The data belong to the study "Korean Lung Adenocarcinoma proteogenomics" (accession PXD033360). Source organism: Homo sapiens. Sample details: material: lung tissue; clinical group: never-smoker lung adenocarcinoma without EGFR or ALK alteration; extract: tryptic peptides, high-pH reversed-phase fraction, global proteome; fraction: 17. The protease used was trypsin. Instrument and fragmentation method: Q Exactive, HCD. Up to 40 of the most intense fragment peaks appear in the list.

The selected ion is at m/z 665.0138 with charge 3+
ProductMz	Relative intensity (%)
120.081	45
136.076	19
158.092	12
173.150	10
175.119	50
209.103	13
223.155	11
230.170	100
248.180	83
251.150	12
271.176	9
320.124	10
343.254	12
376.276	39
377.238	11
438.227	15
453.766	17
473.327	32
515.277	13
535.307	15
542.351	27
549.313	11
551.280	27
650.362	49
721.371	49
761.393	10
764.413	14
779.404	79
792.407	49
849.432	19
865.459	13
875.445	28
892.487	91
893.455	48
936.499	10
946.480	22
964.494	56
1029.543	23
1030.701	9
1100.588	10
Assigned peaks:
175.119 y1 +R
549.313 y5
650.362 y6 +T
779.404 y7 +E
892.487 y8 +L
1029.543 y9 +H
515.277 y9 2+
1100.588 y10 +A
377.238 b1 +[TMT6plex]-F
535.307 b3 +TG
721.371 b5 +EG
792.407 b6 +A
893.455 b7 +T
964.494 b8 +A
551.280 b9 2+ +H
158.092 y1-NH3
271.176 y2-NH3
761.393 y7-H2O
875.445 b7-H2O
946.480 b8-H2O
764.413 a6
865.459 a7
936.499 a8
209.103 internal-AH
223.155 internal-HL-CO
251.150 internal-HL
120.081 immonium F
230.170 intact tag
Best candidate: [TMT6plex]-FTGEGATAHLETGGFIR (0.99)
Calculated mass: 1992.0268 Da | Cleavages seen: 11 of 16 | Taxon: Homo sapiens | Observed mass: 1992.020 Da